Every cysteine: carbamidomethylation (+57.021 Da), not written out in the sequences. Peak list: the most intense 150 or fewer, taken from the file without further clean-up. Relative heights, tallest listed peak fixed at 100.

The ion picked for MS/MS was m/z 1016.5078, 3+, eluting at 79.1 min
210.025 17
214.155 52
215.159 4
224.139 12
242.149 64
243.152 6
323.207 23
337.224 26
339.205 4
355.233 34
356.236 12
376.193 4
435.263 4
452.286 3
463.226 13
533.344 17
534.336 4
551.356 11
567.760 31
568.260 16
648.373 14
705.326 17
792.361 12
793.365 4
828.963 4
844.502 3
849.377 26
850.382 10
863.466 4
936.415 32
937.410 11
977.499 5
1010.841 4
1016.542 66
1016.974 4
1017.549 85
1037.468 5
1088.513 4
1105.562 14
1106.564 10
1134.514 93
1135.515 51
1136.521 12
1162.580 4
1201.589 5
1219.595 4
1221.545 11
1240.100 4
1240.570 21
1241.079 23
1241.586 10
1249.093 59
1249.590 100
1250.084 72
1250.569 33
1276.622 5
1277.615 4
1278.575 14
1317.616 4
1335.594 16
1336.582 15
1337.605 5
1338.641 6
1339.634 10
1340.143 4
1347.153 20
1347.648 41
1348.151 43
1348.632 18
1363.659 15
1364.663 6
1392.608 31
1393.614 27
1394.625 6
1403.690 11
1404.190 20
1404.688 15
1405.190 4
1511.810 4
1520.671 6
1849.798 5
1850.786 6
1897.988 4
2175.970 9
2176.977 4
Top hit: QILPVPPKPLDQSNQGGGSPTSGSGGQSGSGR
Confidence: almost certain, 99%
Close rivals: n/a
Error: -1.7 ppm | Intensity explained: 76% | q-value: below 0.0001 | Protein match: Pyoverdine export membrane fusion protein PvdR (pvdR, Q9I191) | Residues: 261-292 | Observed mass: 3046.502 Da | Residues whose order the peaks leave open: Q1-I2, P6-D11, Q12-N14, G25-Q27, G29-R32
Marked peaks: y27(2+) M+1 = 1249.59 | y13 = 1134.51 | y27(2+) M+2 = 1250.08 | b2 = 242.15 | y27(2+) = 1249.09 | a2 = 214.16 | y13 M+1 = 1135.52 | y29(2+) M+2 = 1348.15 | y29(2+) M+1 = 1347.65 | b3 = 355.23 | y11 = 936.42 | y17 = 1392.61 | y13(2+) = 567.76 | y17 M+1 = 1393.61 | y10 = 849.38 | b3-18 = 337.22 | internal PPK = 323.21 | y27-17(2+) M+1 = 1241.08 | y27-17(2+) = 1240.57 | y30(2+) M+1 = 1404.19 | y29(2+) = 1347.15 | b5-18 = 533.34 | y8 = 705.33 | y13(2+) M+1 = 568.26 | y16 = 1335.59 | y30(2+) M+2 = 1404.69 | internal PPKPLD = 648.37 | y15 = 1278.58 | y5 = 463.23 | y9 = 792.36 | y13 M+2 = 1136.52 | b3 M+1 = 356.24 | b2-18 = 224.14 | y30(2+) = 1403.69 | b5 = 551.36 | y14 = 1221.55 | y11 M+1 = 937.41 | y10 M+1 = 850.38 | y27-17(2+) M+2 = 1241.59 | b2 M+1 = 243.15 | y17 M+2 = 1394.63 | y21 M+1 = 1850.79 | y18 = 1520.67 | y29-17(2+) = 1338.64 | y12 = 1037.47 | y21 = 1849.80 | b5-17 = 534.34 | parent-17(3+) = 1010.84 | y4 = 376.19 | y30(2+) M+3 = 1405.19 | y9 M+1 = 793.37 | b4-17 = 435.26 | a2 M+1 = 215.16 | b4 = 452.29

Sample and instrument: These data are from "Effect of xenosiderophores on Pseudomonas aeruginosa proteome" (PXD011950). Sample from Pseudomonas aeruginosa PAO1. Conditions of this sample: strain: PAO1; material: cell lysate; medium: iron-starvation medium. The digestion used trypsin. The experiment used Q Exactive as its mass spectrometer.